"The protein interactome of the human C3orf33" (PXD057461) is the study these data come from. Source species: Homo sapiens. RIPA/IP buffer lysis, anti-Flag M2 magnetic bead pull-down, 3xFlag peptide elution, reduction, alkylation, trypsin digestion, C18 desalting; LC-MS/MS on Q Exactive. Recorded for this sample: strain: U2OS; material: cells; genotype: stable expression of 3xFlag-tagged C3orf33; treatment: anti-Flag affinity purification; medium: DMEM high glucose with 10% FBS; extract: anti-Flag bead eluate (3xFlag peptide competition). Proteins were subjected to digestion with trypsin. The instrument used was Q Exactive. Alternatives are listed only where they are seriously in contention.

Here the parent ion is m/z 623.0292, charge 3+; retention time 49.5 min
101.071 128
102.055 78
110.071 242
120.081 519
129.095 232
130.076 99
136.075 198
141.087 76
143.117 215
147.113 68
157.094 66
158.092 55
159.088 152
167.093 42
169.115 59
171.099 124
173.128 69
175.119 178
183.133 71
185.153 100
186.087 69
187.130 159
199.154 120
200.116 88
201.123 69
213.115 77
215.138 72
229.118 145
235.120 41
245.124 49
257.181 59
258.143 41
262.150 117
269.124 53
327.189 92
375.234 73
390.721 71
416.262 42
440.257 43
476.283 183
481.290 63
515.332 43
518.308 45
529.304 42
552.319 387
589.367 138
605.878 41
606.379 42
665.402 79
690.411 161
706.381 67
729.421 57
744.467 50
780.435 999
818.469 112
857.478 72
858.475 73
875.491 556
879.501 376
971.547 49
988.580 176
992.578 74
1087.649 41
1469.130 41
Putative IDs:
- [Carbamidomethyl]-RLPGAIDVIGQTITISR	70%
- another sequence or form	30%
Marked peaks: 175.119 y1 | 262.150 y2 | 375.234 y3 | 476.283 y4 | 589.367 y5 | 690.411 y6 | 818.469 y7 | 875.491 y8 | 988.580 y9 | 1087.649 y10 | 481.290 b4 | 552.319 b5 | 665.402 b6 | 780.435 b7 | 390.721 b7^2 | 879.501 b8 | 440.257 b8^2 | 992.578 b9 | 158.092 y1-NH3 | 245.124 y2-NH3 | 857.478 y8-H2O | 858.475 y8-NH3 | 971.547 y9-NH3 | 173.128 int. IS-CO | 186.087 int. GQ | 201.123 int. IS | 215.138 int. TI | 229.118 int. ID | 101.071 immonium Q